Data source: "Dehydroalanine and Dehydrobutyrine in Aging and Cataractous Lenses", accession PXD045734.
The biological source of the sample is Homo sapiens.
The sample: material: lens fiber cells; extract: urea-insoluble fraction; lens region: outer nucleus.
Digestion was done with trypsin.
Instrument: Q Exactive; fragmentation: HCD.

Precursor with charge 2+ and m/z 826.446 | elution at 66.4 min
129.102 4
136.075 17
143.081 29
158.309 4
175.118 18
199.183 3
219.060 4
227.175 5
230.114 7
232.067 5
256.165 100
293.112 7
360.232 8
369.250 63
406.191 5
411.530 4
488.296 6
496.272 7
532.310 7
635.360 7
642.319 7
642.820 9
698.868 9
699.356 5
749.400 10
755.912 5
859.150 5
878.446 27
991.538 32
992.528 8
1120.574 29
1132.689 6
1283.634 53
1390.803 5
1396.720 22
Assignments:
mz,ion
175.12,y1
360.23,y3
488.30,y4
635.36,y5
749.40,y6
878.45,y7
991.54,y8
496.27,y8^2+
1120.57,y9
1283.63,y10
642.32,y10^2+
1396.72,y11
698.87,y11^2+
143.08,b1
256.17,b2
369.25,b3
532.31,b4
227.18,IL internal
293.11,YE internal
136.08,Imm-Y
642.82,y10^2+ M+1
Peptide matches:
1) [Carbamyl]-VILYELENFQGKR: high
Modifications: carbamylation on the N-terminus
Matched intensity: 87%
Bond coverage: 11 of 12
Taxon: Homo sapiens
Measured neutral mass: 1650.877 Da
Residues whose order the peaks leave open: G11-K12